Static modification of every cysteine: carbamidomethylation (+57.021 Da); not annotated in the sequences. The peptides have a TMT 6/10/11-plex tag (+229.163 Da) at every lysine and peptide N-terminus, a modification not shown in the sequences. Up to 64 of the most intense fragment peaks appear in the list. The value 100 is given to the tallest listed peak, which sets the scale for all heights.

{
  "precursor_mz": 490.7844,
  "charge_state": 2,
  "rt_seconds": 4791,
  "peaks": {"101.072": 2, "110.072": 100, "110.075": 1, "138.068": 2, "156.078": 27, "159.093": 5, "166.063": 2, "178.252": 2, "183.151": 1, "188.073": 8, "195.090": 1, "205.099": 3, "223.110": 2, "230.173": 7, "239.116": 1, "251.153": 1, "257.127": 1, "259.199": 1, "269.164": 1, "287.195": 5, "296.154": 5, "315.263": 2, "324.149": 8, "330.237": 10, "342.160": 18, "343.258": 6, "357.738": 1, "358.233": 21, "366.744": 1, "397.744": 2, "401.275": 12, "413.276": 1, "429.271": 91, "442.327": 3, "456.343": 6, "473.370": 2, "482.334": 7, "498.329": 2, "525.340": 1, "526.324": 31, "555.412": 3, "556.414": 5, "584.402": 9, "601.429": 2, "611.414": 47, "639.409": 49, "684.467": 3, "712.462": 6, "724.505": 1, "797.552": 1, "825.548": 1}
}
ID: GAAPIHW
P(correct): 0.98
Not ruled out: n/a
Molecular formula: C44[13C]4H70N11[15N]O10
Theoretical neutral mass: 979.5442 Da
Backbone bonds with an ion: 6 of 6
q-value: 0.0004
Species: Desulfitobacterium hafniense
Observed mass: 979.554 Da
Peaks accounted for: Imm-H 110.072 | b3 429.271 | b5 639.409 | a5 611.414 | b4 526.324 | b2 358.233 | y2 342.160 | a3 401.275 | a2 330.237 | y2-H2O 324.149 | intact tag 230.173 | b1 287.195 | Imm-W 159.093 | y1 205.099 | a4 498.329 | int. IH 251.153 | a1 259.199

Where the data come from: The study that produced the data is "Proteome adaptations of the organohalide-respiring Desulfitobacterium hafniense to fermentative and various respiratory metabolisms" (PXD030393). The origin of the sample is Desulfitobacterium hafniense DCB-2. Conditions of this sample: strain: DCB-2; material: cells; extract: OFF-Gel peptide fraction; fraction: 10. The proteins underwent trypsin digestion. Spectra were recorded on Orbitrap Fusion Lumos using HCD fragmentation.